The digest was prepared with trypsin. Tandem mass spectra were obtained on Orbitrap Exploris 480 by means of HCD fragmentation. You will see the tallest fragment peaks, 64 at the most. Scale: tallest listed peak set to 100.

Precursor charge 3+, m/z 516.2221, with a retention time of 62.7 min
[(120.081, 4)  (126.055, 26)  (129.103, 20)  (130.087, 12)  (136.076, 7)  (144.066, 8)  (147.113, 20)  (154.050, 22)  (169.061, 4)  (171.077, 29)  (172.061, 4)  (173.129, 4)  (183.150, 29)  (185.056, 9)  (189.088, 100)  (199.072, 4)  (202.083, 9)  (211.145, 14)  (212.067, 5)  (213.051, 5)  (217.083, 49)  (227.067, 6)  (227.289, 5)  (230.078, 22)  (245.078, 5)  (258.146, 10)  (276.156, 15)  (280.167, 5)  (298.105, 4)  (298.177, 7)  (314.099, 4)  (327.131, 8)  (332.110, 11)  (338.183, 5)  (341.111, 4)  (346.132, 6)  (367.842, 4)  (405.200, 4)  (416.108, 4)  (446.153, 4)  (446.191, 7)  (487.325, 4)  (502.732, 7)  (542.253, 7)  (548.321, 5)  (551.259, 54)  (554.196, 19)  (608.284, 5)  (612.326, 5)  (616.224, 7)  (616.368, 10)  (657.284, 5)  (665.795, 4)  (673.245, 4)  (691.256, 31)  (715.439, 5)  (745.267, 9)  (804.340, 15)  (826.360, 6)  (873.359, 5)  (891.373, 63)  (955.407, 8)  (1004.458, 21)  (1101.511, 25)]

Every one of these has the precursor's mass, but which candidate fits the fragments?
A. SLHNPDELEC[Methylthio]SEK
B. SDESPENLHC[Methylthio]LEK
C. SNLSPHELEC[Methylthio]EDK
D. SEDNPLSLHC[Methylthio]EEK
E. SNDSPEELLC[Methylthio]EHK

The answer is D. Matches among the b and y ions: 3 for A, 4 for B, 2 for C, 18 for D and 2 for E.

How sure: almost certain
Assignments:
147.113 → y1
276.156 → y2
405.200 → y3
554.196 → y4
691.256 → y5
346.132 → y5^2
804.340 → y6
891.373 → y7
446.191 → y7^2
1004.458 → y8
502.732 → y8^2
1101.511 → y9
551.259 → y9^2
608.284 → y10^2
665.795 → y11^2
217.083 → b2
332.110 → b3
446.153 → b4
129.103 → y1-18
130.087 → y1-17
258.146 → y2-18
673.245 → y5-18
873.359 → y7-18
542.253 → y9-18^2
657.284 → y11-17^2
199.072 → b2-18
314.099 → b3-18
189.088 → a2
183.150 → PL-28 internal
202.083 → DN-28 internal
211.145 → PL internal
227.067 → ED-18 internal
230.078 → DN internal
245.078 → ED internal
280.167 → PLS-18 internal
298.177 → PLS internal
327.131 → DNP internal
338.183 → SLH internal
416.108 → HC[Methylthio]E internal
548.321 → PLSLH internal